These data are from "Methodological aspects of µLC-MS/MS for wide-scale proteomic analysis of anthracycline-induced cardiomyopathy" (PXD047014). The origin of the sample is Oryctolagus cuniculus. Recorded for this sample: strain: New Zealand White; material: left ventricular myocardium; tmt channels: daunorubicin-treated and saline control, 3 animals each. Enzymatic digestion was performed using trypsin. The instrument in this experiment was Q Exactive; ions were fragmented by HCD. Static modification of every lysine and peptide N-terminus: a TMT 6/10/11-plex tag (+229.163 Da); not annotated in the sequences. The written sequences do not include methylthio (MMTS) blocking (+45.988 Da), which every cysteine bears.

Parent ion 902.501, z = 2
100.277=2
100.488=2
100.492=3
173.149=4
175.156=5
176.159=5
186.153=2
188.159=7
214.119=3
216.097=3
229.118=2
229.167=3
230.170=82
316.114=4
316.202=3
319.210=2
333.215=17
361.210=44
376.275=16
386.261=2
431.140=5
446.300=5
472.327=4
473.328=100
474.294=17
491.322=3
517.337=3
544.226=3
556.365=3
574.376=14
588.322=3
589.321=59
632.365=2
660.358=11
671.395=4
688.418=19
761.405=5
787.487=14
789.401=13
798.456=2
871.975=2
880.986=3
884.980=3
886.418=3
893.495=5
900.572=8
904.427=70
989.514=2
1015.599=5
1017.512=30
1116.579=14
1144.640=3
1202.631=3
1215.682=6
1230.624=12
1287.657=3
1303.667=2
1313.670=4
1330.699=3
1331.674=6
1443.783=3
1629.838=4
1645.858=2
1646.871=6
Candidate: MLDAEDIVNTPK (very strong)
Elemental formula: C73[13C]8H136N16[15N]2O25S
Calculated monoisotopic mass: 1802.9854 Da
Matched intensity: 88%
Backbone bonds with an ion: 11 of 11
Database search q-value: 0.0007
Measured neutral mass: 1802.987 Da
Order not fixed by the main ion series: none
Interpreted peaks: 376.28 -> y1; 473.33 -> y2; 574.38 -> y3; 688.42 -> y4; 787.49 -> y5; 900.57 -> y6; 1015.60 -> y7; 1144.64 -> y8; 1215.68 -> y9; 1330.70 -> y10; 1443.78 -> y11; 361.21 -> b1; 474.29 -> b2; 589.32 -> b3; 660.36 -> b4; 789.40 -> b5; 904.43 -> b6; 1017.51 -> b7; 1116.58 -> b8; 1230.62 -> b9; 1331.67 -> b10; 556.37 -> y3-H2O; 671.40 -> y4-NH3; 886.42 -> b6-H2O; 1313.67 -> b10-H2O; 333.22 -> a1; 446.30 -> a2; 632.37 -> a4; 761.41 -> a5; 989.51 -> a7; 1202.63 -> a9; 1303.67 -> a10; 893.50 -> parent-H2O++; 214.12 -> internal VN; 216.10 -> internal NT; 229.12 -> internal LD; 316.11 -> internal DAE; 431.14 -> internal DAED; 230.17 -> whole tag